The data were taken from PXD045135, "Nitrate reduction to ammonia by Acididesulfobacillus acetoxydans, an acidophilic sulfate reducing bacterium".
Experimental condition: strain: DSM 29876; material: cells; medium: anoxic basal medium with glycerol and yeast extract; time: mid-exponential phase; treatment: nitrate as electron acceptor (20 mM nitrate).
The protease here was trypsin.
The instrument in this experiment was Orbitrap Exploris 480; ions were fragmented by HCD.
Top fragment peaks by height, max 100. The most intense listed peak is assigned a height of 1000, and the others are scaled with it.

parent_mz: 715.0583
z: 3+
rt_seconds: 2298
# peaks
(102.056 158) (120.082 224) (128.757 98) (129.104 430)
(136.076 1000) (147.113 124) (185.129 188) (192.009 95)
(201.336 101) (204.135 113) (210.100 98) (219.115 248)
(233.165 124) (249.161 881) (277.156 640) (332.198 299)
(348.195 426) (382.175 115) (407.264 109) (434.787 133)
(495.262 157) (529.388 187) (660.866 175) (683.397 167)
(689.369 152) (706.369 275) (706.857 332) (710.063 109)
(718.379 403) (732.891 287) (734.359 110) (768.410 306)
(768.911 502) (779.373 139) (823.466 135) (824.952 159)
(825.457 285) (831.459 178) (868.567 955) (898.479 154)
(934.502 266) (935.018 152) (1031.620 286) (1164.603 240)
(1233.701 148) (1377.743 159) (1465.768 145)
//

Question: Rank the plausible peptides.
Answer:
#1 YLAFLASGSSDYPIELLRK (near certain, 99%)

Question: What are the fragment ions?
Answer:
102.056: imm(E)
120.082: imm(F)
129.104: y1-H2O
136.076: imm(Y)
147.113: y1
185.129: int(LA)
219.115: int(AF)
249.161: a2
277.156: b2
332.198: int(LAF)
348.195: b3
434.787: y7^2+
495.262: b4
529.388: y4
660.866: y11^2+
689.369: y12^2+
732.891: y13^2+
768.410: y14^2+
768.911: y14^2+ isotope
824.952: y15^2+
825.457: y15^2+ isotope
868.567: y7
898.479: y16^2+
1031.620: y8
1233.701: y10
1377.743: y12

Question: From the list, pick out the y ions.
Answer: y1, y4, y7, y8, y10, y11, y12, y13, y14, y15 and y16.